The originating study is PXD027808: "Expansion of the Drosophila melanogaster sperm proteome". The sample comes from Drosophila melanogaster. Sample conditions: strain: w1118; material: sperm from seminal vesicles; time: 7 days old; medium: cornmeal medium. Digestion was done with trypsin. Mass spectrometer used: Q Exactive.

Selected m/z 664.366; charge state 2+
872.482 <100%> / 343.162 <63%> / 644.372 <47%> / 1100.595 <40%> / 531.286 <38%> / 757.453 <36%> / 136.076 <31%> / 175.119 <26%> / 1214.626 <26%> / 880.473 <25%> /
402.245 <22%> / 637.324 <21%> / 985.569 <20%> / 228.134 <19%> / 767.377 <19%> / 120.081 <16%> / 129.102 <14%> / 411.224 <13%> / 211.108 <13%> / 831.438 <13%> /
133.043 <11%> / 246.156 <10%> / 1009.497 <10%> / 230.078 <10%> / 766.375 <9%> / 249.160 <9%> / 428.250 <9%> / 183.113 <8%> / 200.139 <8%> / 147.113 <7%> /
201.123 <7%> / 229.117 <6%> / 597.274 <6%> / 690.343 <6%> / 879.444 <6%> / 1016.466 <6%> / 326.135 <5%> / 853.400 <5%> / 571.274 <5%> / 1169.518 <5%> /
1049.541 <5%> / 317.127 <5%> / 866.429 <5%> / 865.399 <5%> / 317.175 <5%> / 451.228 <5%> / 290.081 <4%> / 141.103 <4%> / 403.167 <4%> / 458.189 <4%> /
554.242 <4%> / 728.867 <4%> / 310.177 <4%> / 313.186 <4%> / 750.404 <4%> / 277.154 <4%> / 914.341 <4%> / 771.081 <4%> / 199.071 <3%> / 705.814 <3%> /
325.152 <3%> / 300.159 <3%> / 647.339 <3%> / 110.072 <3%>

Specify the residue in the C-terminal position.
R = arginine.

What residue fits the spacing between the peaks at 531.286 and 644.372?
The residue matching the gap of 113.086 is leucine or isoleucine (L/I), residue mass 113.084.

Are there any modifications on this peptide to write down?
No modifications to list.

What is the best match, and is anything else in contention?
INDIDLIEGVAR
P(correct): 99%

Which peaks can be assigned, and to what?
y1 175.119, a2 200.139, internal-DI-CO 201.123, b2-NH3 211.108, b2 228.134, internal-DI 229.117, internal-ND 230.078, y2 246.156, b3-H2O 325.152, b3-NH3 326.135, b3 343.162, y4 402.245, internal-NDID 458.189, y5 531.286, b5-NH3 554.242, b5 571.274, y6 644.372, y7 757.453, y8 872.482, y9 985.569, y10 1100.595, y11 1214.626

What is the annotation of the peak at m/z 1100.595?
The peak at m/z 1100.595 belongs to y10, i.e. the last 10 residues (DIDLIEGVAR), charge 1+.

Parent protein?
asparaginase (Dmel\CG8526, Q9VH61), residues 375 to 386.